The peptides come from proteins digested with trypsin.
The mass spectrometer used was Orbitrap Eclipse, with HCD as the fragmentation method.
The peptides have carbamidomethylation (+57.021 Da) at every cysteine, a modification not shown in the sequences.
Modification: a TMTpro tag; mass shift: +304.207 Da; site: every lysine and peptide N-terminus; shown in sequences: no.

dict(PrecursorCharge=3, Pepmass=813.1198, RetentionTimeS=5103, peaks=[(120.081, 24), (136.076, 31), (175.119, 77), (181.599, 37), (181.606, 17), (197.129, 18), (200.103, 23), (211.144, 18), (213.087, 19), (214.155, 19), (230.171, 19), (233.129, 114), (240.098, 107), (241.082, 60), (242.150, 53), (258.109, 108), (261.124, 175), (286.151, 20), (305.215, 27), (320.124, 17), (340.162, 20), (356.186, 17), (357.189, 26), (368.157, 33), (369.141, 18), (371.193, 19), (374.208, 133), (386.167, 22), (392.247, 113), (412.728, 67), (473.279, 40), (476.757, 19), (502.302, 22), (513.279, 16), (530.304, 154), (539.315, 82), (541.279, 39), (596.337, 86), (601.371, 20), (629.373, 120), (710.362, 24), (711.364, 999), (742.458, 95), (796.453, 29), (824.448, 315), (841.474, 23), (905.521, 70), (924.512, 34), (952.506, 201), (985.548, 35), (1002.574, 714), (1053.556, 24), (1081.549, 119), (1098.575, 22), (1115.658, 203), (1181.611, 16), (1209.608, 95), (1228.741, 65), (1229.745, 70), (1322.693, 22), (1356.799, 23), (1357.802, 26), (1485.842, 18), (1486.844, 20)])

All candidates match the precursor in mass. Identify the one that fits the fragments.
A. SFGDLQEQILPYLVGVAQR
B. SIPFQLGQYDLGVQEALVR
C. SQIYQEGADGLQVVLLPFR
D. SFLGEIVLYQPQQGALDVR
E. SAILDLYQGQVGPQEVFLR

Choose A, SFGDLQEQILPYLVGVAQR.

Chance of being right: 99%
Labelled peaks:
* 120.081 = imm(F)
* 136.076 = imm(Y)
* 175.119 = y1
* 200.103 = int. AQ
* 211.144 = int. LP
* 214.155 = int. LQ-28
* 233.129 = int. PY-28
* 240.098 = int. QE-18
* 242.150 = int. LQ
* 258.109 = int. QE
* 261.124 = int. PY
* 286.151 = y2-17
* 305.215 = tag ion
* 320.124 = int. FGD
* 357.189 = y3-17
* 368.157 = int. QEQ-18
* 371.193 = int. LQE
* 374.208 = int. LPY
* 386.167 = int. QEQ
* 392.247 = b1
* 473.279 = y4
* 513.279 = y5-17
* 530.304 = y5
* 539.315 = b2
* 596.337 = b3
* 629.373 = y6
* 711.364 = b4
* 742.458 = y7
* 796.453 = a5
* 824.448 = b5
* 905.521 = y8
* 924.512 = a6
* 952.506 = b6
* 985.548 = y9-17
* 1002.574 = y9
* 1053.556 = a7
* 1081.549 = b7
* 1115.658 = y10
* 1181.611 = a8
* 1209.608 = b8
* 1228.741 = y11
* 1229.745 = y11+i
* 1322.693 = b9
* 1356.799 = y12
* 1357.802 = y12+i
* 1485.842 = y13
* 1486.844 = y13+i